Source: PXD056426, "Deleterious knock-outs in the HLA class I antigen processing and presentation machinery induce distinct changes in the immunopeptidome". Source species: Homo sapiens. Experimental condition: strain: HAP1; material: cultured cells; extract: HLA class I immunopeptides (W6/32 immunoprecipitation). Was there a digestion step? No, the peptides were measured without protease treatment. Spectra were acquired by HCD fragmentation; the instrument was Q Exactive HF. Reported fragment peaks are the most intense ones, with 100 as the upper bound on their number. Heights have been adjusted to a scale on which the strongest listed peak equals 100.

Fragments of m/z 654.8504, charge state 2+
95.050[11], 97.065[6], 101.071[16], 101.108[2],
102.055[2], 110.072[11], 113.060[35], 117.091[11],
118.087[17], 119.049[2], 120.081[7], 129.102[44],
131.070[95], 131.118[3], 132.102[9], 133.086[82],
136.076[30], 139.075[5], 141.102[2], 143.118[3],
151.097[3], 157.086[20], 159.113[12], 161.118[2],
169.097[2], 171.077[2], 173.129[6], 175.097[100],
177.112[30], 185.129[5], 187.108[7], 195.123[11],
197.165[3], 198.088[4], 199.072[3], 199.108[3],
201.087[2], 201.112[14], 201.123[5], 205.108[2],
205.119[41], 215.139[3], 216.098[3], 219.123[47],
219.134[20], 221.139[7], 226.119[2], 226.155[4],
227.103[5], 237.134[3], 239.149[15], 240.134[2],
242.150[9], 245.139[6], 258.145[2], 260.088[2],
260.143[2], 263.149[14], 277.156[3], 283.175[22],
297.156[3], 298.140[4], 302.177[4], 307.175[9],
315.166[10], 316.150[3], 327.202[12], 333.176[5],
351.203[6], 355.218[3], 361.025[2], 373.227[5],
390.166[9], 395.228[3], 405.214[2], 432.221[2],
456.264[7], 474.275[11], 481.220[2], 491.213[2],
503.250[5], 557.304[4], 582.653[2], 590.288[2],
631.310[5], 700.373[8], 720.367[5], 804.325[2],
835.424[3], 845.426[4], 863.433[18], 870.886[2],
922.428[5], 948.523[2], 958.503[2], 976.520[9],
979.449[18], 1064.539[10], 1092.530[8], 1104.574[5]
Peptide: KMITPEYLQSV
How sure: very strong
Mods: none
Chemical formula: C59H97N13O18S
Calculated monoisotopic mass: 1307.6795 Da
Mass error: +5.1 ppm
Cleavages seen: 8 of 10
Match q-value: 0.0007
Protein match: LisH domain-containing protein ARMC9 (ARMC9, Q7Z3E5)
Protein positions: 259-269
Organism: Homo sapiens
Precursor neutral mass: 1307.686 Da
Residues whose order the peaks leave open: K1-M2, P5-E6
Peaks accounted for: 118.087 -> y1, 205.119 -> y2, 333.176 -> y3, 835.424 -> y7, 260.143 -> b2, 373.227 -> b3, 474.275 -> b4, 700.373 -> b6, 863.433 -> b7, 432.221 -> b7 2+, 976.520 -> b8, 1104.574 -> b9, 187.108 -> y2-H2O, 315.166 -> y3-H2O, 316.150 -> y3-NH3, 355.218 -> b3-H2O, 456.264 -> b4-H2O, 845.426 -> b7-H2O, 958.503 -> b8-H2O, 101.108 -> a1, 948.523 -> a8, 101.071 -> imm. Q, 102.055 -> imm. E, 136.076 -> imm. Y